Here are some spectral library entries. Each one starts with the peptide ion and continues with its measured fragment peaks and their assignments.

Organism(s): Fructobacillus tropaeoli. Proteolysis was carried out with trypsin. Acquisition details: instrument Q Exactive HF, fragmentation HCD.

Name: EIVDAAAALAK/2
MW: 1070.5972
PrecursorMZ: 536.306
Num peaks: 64
55.0550 6
56.0502 5
69.0707 4
70.0656 12
72.0814 97 imm V
74.0606 13
84.0449 12 imm E-H2O
84.0812 16 imm K-NH3
86.0969 100 imm L/I
101.0716 4
102.0553 17 a1
104.0531 5
110.0714 16
115.0503 5
119.0816 6
120.0808 14
129.0661 8
129.1022 17 y1-H2O
130.0862 13 y1-NH3
136.0757 8
147.1126 19 y1
157.1333 50 AL-CO internal
169.0965 4
170.1175 3
183.1489 4
185.1281 12 AL internal
187.0710 4 DA internal
187.1075 4 VD-CO internal
197.1283 27
207.1130 3
214.1190 5 AAA internal
215.1044 12 VD internal
215.1388 88 a2
215.1628 3
218.1500 15 y2
225.1224 9 b2-H2O
230.1135 3
243.1336 25 b2
244.0927 4
253.0925 3
256.1659 4 AAL internal
258.1076 3 DAA internal
275.1704 5
285.1563 5 AAAA internal
286.1411 3 VDA internal
299.0629 8
303.7128 5
303.7555 7
324.1920 4 b3-H2O
329.1451 5 DAAA internal
331.2342 9 y3
393.2123 3
398.2386 5
400.1812 13
402.2709 7 y4
439.2203 7 b4-H2O
473.3121 7 y5
499.2538 4
513.2670 6
544.3439 9 y6
599.3921 4
615.3809 12 y7
730.4075 16 y8
829.4749 5 y9
Match confidence: very high